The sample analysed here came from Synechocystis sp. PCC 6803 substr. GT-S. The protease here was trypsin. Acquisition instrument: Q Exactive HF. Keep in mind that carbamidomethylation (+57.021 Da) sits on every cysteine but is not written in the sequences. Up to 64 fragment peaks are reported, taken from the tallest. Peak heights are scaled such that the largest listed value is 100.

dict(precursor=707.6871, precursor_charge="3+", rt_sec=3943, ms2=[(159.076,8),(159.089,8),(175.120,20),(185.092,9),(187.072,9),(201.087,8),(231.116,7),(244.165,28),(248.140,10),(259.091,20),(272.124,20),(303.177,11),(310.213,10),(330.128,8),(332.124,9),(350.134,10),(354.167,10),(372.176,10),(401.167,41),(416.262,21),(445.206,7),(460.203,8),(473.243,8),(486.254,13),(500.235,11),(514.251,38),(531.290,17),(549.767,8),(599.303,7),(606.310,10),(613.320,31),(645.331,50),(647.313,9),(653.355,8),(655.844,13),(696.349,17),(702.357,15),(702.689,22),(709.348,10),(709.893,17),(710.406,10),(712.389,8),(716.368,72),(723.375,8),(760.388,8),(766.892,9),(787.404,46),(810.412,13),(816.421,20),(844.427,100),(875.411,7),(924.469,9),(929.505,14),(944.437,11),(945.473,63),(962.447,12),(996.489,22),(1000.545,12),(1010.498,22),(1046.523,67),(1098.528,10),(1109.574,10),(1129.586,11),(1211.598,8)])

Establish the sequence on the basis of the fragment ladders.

For precursor m/z 707.6871 and charge 3+: neutral mass 2120.039 Da.

y ladder as read from the C-terminus, with water plus a proton (19.018) as the base:
y1 175.120: +156.102 = R
y2 303.177: +128.057 = Q
y3 416.262: +113.085 = L/I
y4 531.290: +115.028 = D
y5 645.331: +114.041 = N
y6 716.368: +71.037 = A
y7 787.404: +71.036 = A
y8 844.427: +57.023 = G
y9 945.473: +101.046 = T
y10 1046.523: +101.050 = T
Interval from the last y ion to the full peptide (MH+): 1074.52 = a gap that this step does not resolve

Start at 1.007 (a proton) and follow the b series from the N-terminus:
b ion 272.124: +271.117 = a mass that would fit D + R
b ion 401.167: +129.043 = E
b ion 514.251: +113.084 = L/I
b ion 613.320: +99.069 = V
b ion 760.388: +147.068 = F
b ion 875.411: +115.023 = D
b ion 962.447: +87.036 = S

Joining the ladders at b 962.447 and y 1046.523: 113.08 = L/I

So far the sequence reads (271.117 Da)ELVFDSLTTGAANDLQR, with masses in place of the unread parts. L = Leu or Ile.

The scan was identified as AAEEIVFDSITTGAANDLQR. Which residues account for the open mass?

The gap of 271.117 is AAE, calculated 271.117.
The peptide's calculated mass is 2120.039 Da.

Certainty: confident
Fragment annotation:
159.076 → int TG
175.120 → y1
201.087 → int AE
259.091 → int EE
272.124 → b3
303.177 → y2
330.128 → int AEE
332.124 → int FDS-H2O
350.134 → int FDS
354.167 → int EEI-H2O
372.176 → int EEI
401.167 → b4
416.262 → y3
473.243 → y9 2+
486.254 → a5
514.251 → b5
531.290 → y4
613.320 → b6
645.331 → y5
716.368 → y6
760.388 → b7
787.404 → y7
844.427 → y8
875.411 → b8
944.437 → b9-H2O
945.473 → y9
962.447 → b9
1046.523 → y10